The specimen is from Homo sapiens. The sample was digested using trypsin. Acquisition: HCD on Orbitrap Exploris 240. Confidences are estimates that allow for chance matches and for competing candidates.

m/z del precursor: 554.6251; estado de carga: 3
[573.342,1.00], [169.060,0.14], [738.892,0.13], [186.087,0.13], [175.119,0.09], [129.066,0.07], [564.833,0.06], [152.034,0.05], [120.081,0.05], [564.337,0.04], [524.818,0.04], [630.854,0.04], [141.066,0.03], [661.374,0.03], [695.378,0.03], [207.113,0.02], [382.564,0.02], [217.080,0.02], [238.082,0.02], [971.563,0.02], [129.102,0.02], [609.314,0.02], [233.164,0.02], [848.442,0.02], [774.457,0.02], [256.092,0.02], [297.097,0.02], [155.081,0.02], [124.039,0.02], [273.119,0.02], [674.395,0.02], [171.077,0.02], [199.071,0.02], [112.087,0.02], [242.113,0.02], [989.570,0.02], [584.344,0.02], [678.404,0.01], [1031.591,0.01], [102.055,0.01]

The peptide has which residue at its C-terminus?
Arginine, symbol R.

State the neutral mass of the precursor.
M = (m/z − 1.00728) × 3 = 1660.853 Da.

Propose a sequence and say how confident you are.
- GQSEDPGSLLSLFRR | high, 99%

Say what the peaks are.
y1	175.12
y5	678.40
y9^2+	524.82
y10^2+	573.34
y11^2+	630.85
y12^2+	695.38
y13^2+	738.89
b2	186.09
b3	273.12
y5-17	661.37
y6-17	774.46
y9-17	1031.59
y10-18^2+	564.34
y10-17^2+	564.83
b2-17	169.06
b3-17	256.09
int(PG)	155.08
int(SE-18)	199.07
int(SE)	217.08
int(PGS)	242.11
E immonium	102.06
R-17 immonium	112.09
F immonium	120.08